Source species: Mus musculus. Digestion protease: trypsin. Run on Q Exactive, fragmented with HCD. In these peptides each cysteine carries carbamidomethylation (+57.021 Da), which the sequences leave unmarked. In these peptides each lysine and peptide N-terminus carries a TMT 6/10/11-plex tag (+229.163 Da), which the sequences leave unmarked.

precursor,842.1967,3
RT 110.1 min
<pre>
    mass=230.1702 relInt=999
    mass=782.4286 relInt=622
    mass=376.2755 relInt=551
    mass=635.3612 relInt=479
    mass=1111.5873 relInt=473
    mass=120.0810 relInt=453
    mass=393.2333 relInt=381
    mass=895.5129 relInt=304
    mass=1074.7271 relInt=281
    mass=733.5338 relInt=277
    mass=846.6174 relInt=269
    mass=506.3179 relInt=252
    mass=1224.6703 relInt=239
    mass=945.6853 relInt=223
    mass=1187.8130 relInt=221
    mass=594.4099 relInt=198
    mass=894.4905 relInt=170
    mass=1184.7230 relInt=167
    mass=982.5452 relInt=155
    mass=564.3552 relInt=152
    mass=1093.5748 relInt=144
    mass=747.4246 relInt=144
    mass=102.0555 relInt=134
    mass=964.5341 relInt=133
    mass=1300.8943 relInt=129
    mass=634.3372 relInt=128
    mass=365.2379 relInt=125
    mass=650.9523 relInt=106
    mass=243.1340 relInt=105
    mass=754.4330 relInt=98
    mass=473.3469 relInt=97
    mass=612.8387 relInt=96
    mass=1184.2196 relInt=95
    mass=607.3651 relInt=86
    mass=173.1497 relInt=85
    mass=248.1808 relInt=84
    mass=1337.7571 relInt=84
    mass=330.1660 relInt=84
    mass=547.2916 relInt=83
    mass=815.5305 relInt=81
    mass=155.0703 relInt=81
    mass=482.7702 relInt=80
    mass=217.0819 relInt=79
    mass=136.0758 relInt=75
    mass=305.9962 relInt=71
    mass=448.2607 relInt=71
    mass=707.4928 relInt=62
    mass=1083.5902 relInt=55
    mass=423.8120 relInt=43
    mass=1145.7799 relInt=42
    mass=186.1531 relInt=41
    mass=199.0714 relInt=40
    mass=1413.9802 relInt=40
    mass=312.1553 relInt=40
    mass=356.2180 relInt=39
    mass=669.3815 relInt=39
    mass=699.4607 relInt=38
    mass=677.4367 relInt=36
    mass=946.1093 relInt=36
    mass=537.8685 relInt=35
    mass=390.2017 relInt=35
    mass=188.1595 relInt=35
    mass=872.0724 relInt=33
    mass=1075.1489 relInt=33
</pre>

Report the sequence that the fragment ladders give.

The precursor, m/z 842.1967 with charge state 3+, has neutral mass 2523.568 Da.

The y series is read from the C-terminus and starts from water plus a proton (19.018):
y1 376.2755: +357.2577 = K(+229.16)
y2 733.5338: +357.2583 = K(+229.16)
y3 846.6174: +113.0836 = L/I
y4 945.6853: +99.0679 = V
y5 1074.7271: +129.0418 = E
y6 1187.8130: +113.0859 = L/I
y7 1300.8943: +113.0813 = L/I
y8 1413.9802: +113.0859 = L/I
Gap from the last y ion to MH+: 1110.60 = a stretch of undetermined residues

b series | from N-terminus | start H+ (1.007):
b1 393.2333: +392.2260 = Y with the terminal +229.16
b2 506.3179: +113.0846 = L/I
b3 635.3612: +129.0433 = E
b4 782.4286: +147.0674 = F
b5 895.5129: +113.0843 = L/I
b6 982.5452: +87.0323 = S
b7 1111.5873: +129.0421 = E
b8 1224.6703: +113.0830 = L/I
b9 1337.7571: +113.0868 = L/I

For the matched peptide, YLEFISEIIIEVLKK, the calculated mass is 2523.554 Da. The mass differences alone cannot distinguish L from I.

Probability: 0.99
Explained peaks:
  230.1702 whole tag
  782.4286 b4
  376.2755 y1
  635.3612 b3
  1111.5873 b7
  120.0810 imm. F
  393.2333 b1
  895.5129 b5
  1074.7271 y5
  733.5338 y2
  846.6174 y3
  506.3179 b2
  1224.6703 b8
  945.6853 y4
  1187.8130 y6
  594.4099 y6^2
  982.5452 b6
  1093.5748 b7-18
  102.0555 imm. E
  964.5341 b6-18
  1300.8943 y7
  365.2379 a1
  650.9523 y7^2
  243.1340 LE internal
  754.4330 a4
  473.3469 y4^2
  607.3651 a3
  1337.7571 b9
  330.1660 ISE internal
  815.5305 y10^2
  217.0819 SE internal
  136.0758 imm. Y
  707.4928 y8^2
  1083.5902 a7
  423.8120 y3^2
  199.0714 SE-18 internal
  1413.9802 y8
  312.1553 ISE-18 internal
  356.2180 EII internal
  699.4607 EVLK internal
  537.8685 y5^2
  390.2017 LEF internal
  872.0724 y11^2
  1075.1489 b14^2